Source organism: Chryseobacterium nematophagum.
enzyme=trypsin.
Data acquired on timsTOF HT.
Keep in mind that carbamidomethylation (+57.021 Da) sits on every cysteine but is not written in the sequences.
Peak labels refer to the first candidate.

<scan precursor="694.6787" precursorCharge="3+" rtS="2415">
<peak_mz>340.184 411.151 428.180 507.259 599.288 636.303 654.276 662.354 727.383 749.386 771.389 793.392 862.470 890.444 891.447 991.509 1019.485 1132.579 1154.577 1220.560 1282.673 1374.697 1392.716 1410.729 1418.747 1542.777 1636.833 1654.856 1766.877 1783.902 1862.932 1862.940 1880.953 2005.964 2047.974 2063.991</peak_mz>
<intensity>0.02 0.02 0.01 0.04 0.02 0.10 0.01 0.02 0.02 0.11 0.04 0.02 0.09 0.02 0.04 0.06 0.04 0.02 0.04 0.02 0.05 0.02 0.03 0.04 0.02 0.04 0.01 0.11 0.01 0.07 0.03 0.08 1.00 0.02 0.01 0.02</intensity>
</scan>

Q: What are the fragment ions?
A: 411.15 = b4-NH3 | 428.18 = b4 | 507.26 = y4 | 599.29 = internal PELMQ | 636.30 = y5 | 727.38 = internal PELMQK | 749.39 = y6 | 771.39 = y12 2+ | 862.47 = y7 | 991.51 = y8 | 1154.58 = y9 | 1220.56 = b10 | 1282.67 = y10 | 1392.72 = y11-H2O | 1410.73 = y11 | 1636.83 = y13-H2O | 1654.86 = y13 | 1766.88 = y14-NH3 | 1783.90 = y14 | 1862.94 = y15-H2O | 1880.95 = y15

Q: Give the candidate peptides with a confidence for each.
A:
1) SNPELMQKYELLEMQTK (confidence 99%)

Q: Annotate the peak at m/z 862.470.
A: m/z 862.470 is y7: the last 7 residues (LLEMQTK), charge 1+.

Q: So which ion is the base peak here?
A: The ion observed at m/z 1880.953 is y15. It represents the last 15 residues (PELMQKYELLEMQTK), charge 1+.

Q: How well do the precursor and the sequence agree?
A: The computed m/z is 694.6797; the error is therefore -1.5 ppm.